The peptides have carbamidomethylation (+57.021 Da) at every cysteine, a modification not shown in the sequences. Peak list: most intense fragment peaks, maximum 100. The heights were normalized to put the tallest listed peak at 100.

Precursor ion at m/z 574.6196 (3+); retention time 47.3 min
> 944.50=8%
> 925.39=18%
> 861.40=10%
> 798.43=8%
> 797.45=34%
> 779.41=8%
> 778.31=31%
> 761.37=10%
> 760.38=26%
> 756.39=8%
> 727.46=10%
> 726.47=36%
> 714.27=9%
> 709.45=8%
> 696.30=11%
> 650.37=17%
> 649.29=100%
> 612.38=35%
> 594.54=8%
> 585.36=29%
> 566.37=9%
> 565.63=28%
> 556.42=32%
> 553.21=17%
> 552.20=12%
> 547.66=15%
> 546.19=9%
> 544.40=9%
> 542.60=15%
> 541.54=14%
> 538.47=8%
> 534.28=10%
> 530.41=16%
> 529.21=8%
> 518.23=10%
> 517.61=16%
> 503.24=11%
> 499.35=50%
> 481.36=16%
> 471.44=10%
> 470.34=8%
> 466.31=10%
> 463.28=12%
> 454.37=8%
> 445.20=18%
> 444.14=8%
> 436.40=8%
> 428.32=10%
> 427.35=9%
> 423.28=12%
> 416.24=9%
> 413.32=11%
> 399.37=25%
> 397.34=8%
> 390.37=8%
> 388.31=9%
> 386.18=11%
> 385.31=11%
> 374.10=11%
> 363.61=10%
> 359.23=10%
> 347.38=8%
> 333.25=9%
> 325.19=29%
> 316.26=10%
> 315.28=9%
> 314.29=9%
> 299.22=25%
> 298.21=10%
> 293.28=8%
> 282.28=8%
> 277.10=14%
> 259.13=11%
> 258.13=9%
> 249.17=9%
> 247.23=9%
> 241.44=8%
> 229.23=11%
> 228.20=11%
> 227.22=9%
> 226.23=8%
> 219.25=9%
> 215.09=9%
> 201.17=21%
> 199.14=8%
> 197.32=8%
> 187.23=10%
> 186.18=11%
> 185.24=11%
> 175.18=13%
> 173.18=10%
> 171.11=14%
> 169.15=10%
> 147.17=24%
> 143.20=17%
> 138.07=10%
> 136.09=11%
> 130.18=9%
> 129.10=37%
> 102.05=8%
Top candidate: KAVSLINAM[+15.9949]EPEM[+15.9949]EK
Confidence in the match: confident, 99%
Next best: n/a
PTMs: oxidation on M9 and oxidation on M13
Molecular formula: C72H124N18O26S2
Theoretical neutral mass: 1720.8376 Da
Cleavages seen: 10 of 14
Measured neutral mass: 1720.837 Da
Order not fixed by the main ion series: K1-V3, I6-N7, M13-E14
Annotated peaks: 147.17: y1, 423.28: y3, 552.20: y4, 649.29: y5, 778.31: y6, 925.39: y7, 463.28: y7++, 299.22: b3, 386.18: b4, 499.35: b5, 726.47: b7, 399.37: b8++, 944.50: b9, 129.10: y1-H2O, 258.13: y2-H2O, 259.13: y2-NH3, 760.38: y6-H2O, 454.37: y7-H2O++, 481.36: b5-H2O, 709.45: b7-NH3, 612.38: b6 or y10++, 797.45: y14++ or b8, 727.46: b7 isotope, 761.37: y6-H2O isotope, 779.41: y6 isotope

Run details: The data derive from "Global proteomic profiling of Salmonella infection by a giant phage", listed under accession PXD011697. Taxon: Salmonella phage SPN3US. The sample: material: cells; medium: M9CA medium with glucose. Proteins were digested with trypsin. MS instrument: Orbitrap Fusion Lumos. The fragment scans are low resolution (about ±0.5 m/z).